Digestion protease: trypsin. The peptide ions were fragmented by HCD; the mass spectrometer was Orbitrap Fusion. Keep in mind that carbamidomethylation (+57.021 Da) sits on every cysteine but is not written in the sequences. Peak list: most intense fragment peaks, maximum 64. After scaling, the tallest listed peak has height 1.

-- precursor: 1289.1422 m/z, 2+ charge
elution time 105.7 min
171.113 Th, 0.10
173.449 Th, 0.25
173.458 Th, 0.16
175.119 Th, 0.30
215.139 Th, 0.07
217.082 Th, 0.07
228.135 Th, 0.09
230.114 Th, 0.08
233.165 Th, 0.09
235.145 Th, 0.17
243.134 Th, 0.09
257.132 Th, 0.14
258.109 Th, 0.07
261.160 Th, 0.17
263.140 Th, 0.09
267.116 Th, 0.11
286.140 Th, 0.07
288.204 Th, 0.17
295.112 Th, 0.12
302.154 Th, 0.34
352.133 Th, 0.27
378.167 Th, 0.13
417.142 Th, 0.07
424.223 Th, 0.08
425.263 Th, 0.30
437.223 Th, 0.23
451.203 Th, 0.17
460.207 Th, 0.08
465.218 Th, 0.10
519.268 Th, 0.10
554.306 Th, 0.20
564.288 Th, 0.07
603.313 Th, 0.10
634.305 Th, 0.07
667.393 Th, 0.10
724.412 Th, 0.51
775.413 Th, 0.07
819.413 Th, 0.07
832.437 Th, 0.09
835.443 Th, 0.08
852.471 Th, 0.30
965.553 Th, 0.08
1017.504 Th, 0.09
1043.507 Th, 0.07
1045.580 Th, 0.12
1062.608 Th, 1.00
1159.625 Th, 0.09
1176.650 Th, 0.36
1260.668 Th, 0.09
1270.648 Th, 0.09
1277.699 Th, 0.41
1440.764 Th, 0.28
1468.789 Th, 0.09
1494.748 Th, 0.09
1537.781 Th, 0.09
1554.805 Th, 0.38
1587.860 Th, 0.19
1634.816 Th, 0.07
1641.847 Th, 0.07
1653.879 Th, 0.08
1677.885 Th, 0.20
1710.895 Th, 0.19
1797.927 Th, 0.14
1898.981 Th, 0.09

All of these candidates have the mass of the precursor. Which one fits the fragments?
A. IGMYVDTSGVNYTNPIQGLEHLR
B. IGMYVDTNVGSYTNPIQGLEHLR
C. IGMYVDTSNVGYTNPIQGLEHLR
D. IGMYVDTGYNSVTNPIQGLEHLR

The answer is A. In terms of matched b and y ions, the counts are 21 for A, 18 for B, 19 for C and 17 for D.

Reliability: 99%
Peaks accounted for: 171.113 b_2, 175.119 y_1, 215.139 int LE-CO, 217.082 int DT, 235.145 int YV-CO, 243.134 int LE, 263.140 int YV, 267.116 int MY-CO, 288.204 y_2, 295.112 int MY, 302.154 b_3, 352.133 int GMY, 378.167 int YVD, 425.263 y_3, 437.223 a_4, 451.203 int GMYV, 465.218 b_4, 554.306 y_4, 564.288 b_5, 667.393 y_5, 724.412 y_6, 835.443 y_7-NH3, 852.471 y_7, 965.553 y_8, 1045.580 y_9-NH3, 1062.608 y_9, 1159.625 y_10-NH3, 1176.650 y_10, 1260.668 y_11-NH3, 1277.699 y_11, 1440.764 y_12, 1537.781 y_13-NH3, 1554.805 y_13, 1653.879 y_14, 1710.895 y_15, 1797.927 y_16, 1898.981 y_17